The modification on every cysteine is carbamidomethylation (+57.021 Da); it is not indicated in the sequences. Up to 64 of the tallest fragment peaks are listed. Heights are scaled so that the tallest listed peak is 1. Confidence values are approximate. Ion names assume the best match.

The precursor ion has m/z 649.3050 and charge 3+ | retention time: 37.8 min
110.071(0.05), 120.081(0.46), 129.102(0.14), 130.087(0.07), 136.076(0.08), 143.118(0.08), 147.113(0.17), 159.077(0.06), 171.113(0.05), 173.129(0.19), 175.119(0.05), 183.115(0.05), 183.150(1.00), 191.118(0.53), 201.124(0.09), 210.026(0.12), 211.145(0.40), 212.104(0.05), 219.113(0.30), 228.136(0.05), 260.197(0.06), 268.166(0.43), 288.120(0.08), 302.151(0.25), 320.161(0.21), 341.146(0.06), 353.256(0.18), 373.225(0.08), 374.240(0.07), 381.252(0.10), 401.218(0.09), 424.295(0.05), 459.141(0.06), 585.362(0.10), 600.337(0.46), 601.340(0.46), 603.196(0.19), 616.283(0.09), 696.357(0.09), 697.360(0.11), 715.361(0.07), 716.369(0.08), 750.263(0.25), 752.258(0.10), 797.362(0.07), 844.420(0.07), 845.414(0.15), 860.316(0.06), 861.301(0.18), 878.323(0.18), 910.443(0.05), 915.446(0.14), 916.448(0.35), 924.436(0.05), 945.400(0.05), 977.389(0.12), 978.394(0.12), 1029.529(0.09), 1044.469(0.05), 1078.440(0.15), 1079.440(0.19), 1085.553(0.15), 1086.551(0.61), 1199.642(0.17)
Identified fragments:
y1	175.119
y7	945.400
y8	1044.469
y16³⁺	616.283
immonium H	110.071
immonium F	120.081
Proposed peptide: VPNSGNFSVVCHWDATR
Probability: 60%
Other candidates: none
Observed mass: 1944.893 Da

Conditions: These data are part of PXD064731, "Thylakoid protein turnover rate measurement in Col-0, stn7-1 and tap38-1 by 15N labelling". Organism of origin: Arabidopsis thaliana. Thylakoid proteins reduced (TCEP), alkylated (iodoacetamide), trypsin in-solution digest, C18 desalting; nano-LC (Ultimate 3000, PepMap C18) on Orbitrap Exploris 240 with a long acetonitrile gradient; 15N metabolic labelling for turnover. The sample: strain: Col-0; genotype: wild type; treatment: 15N metabolic labelling. Digestion enzyme: trypsin. Acquisition details: instrument Orbitrap Exploris 240, fragmentation HCD.